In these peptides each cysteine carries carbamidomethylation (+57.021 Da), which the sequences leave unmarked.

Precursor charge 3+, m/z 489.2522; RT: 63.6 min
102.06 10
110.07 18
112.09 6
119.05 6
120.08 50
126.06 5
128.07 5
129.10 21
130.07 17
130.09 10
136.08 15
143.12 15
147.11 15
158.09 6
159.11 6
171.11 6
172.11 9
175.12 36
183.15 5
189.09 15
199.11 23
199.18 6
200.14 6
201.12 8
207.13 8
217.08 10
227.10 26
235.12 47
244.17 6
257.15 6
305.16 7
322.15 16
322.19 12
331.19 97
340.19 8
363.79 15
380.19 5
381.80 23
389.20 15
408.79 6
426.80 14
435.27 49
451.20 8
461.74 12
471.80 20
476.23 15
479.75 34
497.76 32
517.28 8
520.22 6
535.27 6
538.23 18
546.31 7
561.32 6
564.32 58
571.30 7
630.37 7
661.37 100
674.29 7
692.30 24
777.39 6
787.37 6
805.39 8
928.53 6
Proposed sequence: SEPHSPGIPEIFR, 0.99
PTMs: none; Monoisotopic mass: 1464.7361 Da; Intensity explained: 67%; Species: Homo sapiens
Fragment annotation:
| m/z | ion |
|---|---|
| 175.12 | y1 |
| 322.19 | y2 |
| 435.27 | y3 |
| 564.32 | y4 |
| 661.37 | y5 |
| 331.19 | y5++ |
| 928.53 | y8 |
| 217.08 | b2 |
| 451.20 | b4 |
| 538.23 | b5 |
| 692.30 | b7 |
| 805.39 | b8 |
| 158.09 | y1-NH3 |
| 305.16 | y2-NH3 |
| 546.31 | y4-H2O |
| 520.22 | b5-H2O |
| 674.29 | b7-H2O |
| 787.37 | b8-H2O |
| 189.09 | a2 |
| 777.39 | a8 |
| 143.12 | int GI-CO |
| 171.11 | int GI |
| 199.11 | int EP-CO |
| 207.13 | int PH-CO |
| 227.10 | int EP |
| 235.12 | int PH |
| 322.15 | int PHS |
| 340.19 | int IPE |
| 476.23 | int PHSPG |
| 102.06 | E immonium |
| 110.07 | H immonium |
| 112.09 | R-NH3 immonium |
| 120.08 | F immonium |

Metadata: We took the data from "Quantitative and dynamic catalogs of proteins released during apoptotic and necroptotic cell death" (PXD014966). Taxonomy: Homo sapiens. Urea denaturation and sonication, DTT reduction, iodoacetamide alkylation, LysC/trypsin overnight digestion, C18 StageTip cleanup; label-free LC-MS/MS on Orbitrap instruments. Experimental condition: time: 1 h; method: label-free. The digesting enzyme was trypsin. Fragmentation method: HCD.